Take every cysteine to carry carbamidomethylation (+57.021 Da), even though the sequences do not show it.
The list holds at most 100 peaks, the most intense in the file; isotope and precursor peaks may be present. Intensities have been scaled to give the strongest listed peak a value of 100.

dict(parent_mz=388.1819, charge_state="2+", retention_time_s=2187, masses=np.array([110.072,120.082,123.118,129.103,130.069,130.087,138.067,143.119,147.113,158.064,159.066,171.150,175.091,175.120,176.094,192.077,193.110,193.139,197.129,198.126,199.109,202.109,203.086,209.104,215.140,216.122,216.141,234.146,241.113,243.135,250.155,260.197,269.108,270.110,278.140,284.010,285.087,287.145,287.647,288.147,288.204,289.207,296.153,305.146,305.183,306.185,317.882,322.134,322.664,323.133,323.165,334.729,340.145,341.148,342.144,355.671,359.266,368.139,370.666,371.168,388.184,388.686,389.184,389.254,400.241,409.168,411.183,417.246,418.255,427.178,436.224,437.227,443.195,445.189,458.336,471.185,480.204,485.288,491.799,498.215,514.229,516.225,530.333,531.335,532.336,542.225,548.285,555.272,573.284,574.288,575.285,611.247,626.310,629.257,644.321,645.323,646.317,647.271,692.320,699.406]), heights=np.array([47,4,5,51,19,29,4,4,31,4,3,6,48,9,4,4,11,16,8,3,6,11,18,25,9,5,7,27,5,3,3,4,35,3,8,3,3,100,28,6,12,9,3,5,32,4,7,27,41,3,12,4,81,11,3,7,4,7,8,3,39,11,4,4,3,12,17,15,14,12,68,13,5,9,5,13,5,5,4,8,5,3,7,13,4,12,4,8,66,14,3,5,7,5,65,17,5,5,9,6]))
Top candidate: MAHMASK, probability 0.99
Modified residues: none
Calculated monoisotopic mass: 774.3517 Da
Mass error: -3.1 ppm
Share of listed intensity explained: 73%
Protein match: Glyceraldehyde-3-phosphate dehydrogenase (GAPDH, P04406)
Organism: Homo sapiens
Measured neutral mass: 774.349 Da
Stretches of unproven order: none
Assignments: 147.113: y1+; 234.146: y2+; 305.183: y3+; 436.224: y4+; 573.284: y5+; 287.145: y5++; 644.321: y6+; 322.664: y6++; 203.086: b2+; 340.145: b3+; 471.185: b4+; 542.225: b5+; 629.257: b6+; 129.103: y1-H2O+; 130.087: y1-NH3+; 555.272: y5-H2O+; 278.140: y5-H2O++; 626.310: y6-H2O+; 322.134: b3-H2O+; 611.247: b6-H2O+; 175.091: a2+; 514.229: a5+; 388.184: precursor++; 209.104: internal-AH; 241.113: internal-HM-CO; 269.108: internal-HM; 411.183: internal-AHMA; 427.178: internal-HMAS; 110.072: immonium H; 176.094: a2+ 13C; 270.110: internal-HM 13C; 287.647: y5++ 13C; 288.147: y5++ 13C2; 306.185: y3+ 13C; 323.165: y6++ 13C; 341.148: b3+ 13C; 388.686: precursor++ 13C; 389.184: precursor++ 13C2; 437.227: y4+ 13C; 574.288: y5+ 13C; 645.323: y6+ 13C

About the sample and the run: Sampled organism(s): Homo sapiens. Peptide fragmentation: HCD.